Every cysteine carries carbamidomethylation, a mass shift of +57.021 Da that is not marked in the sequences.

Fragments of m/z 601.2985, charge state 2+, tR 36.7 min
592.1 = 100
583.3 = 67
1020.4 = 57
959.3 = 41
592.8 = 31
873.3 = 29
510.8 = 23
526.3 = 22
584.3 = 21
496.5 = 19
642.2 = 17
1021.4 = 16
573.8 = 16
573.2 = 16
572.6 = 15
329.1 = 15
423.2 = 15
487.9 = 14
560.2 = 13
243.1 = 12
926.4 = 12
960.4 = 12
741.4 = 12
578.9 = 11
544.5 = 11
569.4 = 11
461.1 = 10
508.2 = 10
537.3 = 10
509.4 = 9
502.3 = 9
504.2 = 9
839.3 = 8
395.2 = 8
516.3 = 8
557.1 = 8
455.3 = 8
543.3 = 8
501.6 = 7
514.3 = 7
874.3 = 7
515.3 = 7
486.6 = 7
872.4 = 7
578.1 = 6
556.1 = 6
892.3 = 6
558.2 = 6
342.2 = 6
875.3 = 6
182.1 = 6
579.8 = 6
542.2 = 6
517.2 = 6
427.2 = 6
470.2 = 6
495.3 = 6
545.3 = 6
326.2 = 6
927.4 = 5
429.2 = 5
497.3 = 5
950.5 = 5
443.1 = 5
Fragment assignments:
- y1 +Y, 182.1
- y2 +F, 329.1
- y4 +NA, 514.3
- y5 +K, 642.2
- y6 +V, 741.4
- y7 +M, 872.4
- y8 +S, 959.3
- b2 +LE, 243.1
- b4 +SM, 461.1
- b5 +V, 560.2
- b8 +KNA, 873.3
- b9 +F, 1020.4
- b9++, 510.8
- b4-H2O, 443.1
- b5-H2O, 542.2
- p-H2O++, 592.1
- b8 13C, 874.3
- y8 13C, 960.4
- b9 13C, 1021.4
Ranked matches: {"LESMVKNAFY": "very high, 99%"}
PTMs: none
Chemical formula: C55H84N12O16S
Precursor error: -2.0 ppm
Cleavages seen: 7 of 9
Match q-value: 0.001
Observed mass: 1200.582 Da
Residues the ladder does not order: L1-E2, N7-A8

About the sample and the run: Which instrument and fragmentation? Orbitrap Fusion ETD and CID. MS2 resolution: low (0.5 m/z tolerance). Origin: chemical peptide synthesis.